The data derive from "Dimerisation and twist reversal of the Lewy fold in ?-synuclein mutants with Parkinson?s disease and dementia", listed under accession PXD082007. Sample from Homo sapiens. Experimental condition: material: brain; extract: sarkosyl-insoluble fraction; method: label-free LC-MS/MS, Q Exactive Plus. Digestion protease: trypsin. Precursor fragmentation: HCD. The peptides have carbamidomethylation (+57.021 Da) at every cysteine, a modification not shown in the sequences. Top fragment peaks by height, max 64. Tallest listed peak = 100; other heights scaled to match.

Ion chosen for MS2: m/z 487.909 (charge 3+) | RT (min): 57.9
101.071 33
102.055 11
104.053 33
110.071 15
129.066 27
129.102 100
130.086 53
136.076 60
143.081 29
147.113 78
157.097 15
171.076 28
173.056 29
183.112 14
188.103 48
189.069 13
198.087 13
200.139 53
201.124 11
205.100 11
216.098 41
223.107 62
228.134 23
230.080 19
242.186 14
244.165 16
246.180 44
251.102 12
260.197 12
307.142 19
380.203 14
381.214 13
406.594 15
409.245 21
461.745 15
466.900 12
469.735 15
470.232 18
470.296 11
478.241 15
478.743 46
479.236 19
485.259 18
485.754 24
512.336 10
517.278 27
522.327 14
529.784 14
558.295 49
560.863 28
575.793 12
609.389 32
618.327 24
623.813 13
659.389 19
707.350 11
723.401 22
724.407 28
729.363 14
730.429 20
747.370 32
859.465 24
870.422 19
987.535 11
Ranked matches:
1) NTMGAQEAHIYVK - very strong, 99%
Modified residues: none
Chemical formula: C63H100N18O20S
Monoisotopic mass: 1460.7082 Da
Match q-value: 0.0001
Protein's organism: Homo sapiens
Measured neutral mass: 1460.705 Da
Order taken from the database: N1-T2
Fragment ions: 147.11 -> y1+, 246.18 -> y2+, 409.25 -> y3+, 522.33 -> y4+, 659.39 -> y5+, 730.43 -> y6+, 859.47 -> y7+, 987.54 -> y8+, 529.78 -> y9++, 558.30 -> y10++, 623.81 -> y11++, 216.10 -> b2+, 129.10 -> y1-H2O+, 130.09 -> y1-NH3+, 485.26 -> y8-H2O++, 485.75 -> y8-NH3++, 198.09 -> b2-H2O+, 188.10 -> a2+, 101.07 -> imm Q, 102.06 -> imm E, 104.05 -> imm M, 110.07 -> imm H, 136.08 -> imm Y